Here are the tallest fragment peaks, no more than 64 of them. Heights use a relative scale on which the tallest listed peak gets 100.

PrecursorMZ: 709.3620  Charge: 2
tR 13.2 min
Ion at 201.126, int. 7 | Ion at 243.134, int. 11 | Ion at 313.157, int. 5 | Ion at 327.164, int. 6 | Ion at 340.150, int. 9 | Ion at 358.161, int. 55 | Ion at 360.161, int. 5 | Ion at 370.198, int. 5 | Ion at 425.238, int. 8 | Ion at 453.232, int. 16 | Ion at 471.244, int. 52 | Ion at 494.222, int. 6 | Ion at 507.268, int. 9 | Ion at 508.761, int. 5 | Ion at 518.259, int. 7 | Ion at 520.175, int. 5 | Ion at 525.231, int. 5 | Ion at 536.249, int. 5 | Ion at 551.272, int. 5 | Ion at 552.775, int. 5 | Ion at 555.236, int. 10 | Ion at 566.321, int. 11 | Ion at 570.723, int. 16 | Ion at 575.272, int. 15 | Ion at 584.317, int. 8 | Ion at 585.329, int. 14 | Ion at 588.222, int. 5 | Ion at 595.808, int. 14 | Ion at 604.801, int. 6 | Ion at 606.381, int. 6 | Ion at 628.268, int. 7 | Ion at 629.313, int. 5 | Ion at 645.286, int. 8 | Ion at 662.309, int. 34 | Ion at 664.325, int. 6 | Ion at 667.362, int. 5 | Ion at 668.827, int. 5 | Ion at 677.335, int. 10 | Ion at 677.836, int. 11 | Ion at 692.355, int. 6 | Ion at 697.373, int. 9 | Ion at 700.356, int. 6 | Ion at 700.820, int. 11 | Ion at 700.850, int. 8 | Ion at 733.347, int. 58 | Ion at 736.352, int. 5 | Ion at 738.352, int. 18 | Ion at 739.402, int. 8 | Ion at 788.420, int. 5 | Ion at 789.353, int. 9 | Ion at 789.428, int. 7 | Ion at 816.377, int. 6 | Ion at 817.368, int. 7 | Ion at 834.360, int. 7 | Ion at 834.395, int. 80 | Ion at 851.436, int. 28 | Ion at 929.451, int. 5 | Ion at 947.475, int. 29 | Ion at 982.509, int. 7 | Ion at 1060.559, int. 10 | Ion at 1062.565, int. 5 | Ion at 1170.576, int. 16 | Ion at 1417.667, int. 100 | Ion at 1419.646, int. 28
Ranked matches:
#1 EVEILTASGEQNK | 99%
PTMs: none; Calculated mass: 1416.7096 Da; Precursor error: -0.1 ppm; Matched intensity: 48%; Cleavages seen: 7 of 12; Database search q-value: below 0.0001; Measured neutral mass: 1416.709 Da
Assigned peaks: 201.126 is a2+ | 243.134 is int EI | 340.150 is b3-H2O+ | 358.161 is b3+ | 453.232 is b4-H2O+ | 471.244 is b4+ | 518.259 is y4+ | 566.321 is b5-H2O+ | 575.272 is y5+ | 645.286 is y6-NH3+ | 662.309 is y6+ | 667.362 is b6-H2O+ | 700.356 is p-H2O++ | 700.850 is p-NH3++ | 733.347 is y7+ | 816.377 is y8-H2O+ | 817.368 is y8-NH3+ | 834.395 is y8+ | 947.475 is y9+ | 1060.559 is y10+

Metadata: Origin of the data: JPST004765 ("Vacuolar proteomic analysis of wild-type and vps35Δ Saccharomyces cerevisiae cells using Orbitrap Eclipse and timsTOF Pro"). The biological material was derived from Saccharomyces cerevisiae. Conditions of this sample: strain: BY4741; material: isolated vacuoles; genotype: wild type; time: stationary phase. Proteins were proteolysed with trypsin.